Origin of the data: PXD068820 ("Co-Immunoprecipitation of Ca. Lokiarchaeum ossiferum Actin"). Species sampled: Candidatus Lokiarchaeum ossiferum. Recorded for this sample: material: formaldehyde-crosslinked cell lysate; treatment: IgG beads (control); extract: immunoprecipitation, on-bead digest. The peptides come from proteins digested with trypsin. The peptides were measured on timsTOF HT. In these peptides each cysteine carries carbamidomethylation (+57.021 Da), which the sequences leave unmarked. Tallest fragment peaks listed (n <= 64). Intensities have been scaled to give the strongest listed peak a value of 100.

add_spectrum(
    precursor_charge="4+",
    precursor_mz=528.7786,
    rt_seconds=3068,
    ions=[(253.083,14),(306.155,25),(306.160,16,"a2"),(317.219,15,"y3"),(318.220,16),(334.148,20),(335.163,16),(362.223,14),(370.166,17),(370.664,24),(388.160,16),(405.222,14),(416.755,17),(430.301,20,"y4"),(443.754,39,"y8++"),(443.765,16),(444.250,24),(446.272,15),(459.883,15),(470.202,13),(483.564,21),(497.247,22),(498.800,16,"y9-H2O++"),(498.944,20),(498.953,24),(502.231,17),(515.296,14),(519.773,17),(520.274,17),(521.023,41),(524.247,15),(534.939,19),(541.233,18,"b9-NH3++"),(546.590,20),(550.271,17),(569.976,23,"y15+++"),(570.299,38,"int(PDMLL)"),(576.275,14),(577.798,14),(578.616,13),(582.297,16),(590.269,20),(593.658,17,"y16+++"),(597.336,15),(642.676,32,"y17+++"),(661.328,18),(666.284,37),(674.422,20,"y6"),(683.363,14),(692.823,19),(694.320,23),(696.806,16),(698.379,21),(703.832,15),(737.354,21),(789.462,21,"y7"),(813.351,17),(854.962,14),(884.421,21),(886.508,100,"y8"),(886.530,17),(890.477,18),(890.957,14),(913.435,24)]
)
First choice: WFAVDHENVKPDMLLLGK (confidence 0.90)
Chemical formula: C98H150N24O26S; Theoretical neutral mass: 2111.0874 Da; Precursor mass error: -1.0 ppm; Share of listed intensity explained: 29%; Source protein: ornithine aminotransferase (NEF87_004673, A0ABY6HXY3); Location: 254-271; Species: Candidatus Lokiarchaeum; Observed mass: 2111.085 Da; Residues the ladder does not order: V4-K10, M13-L14, L16-K18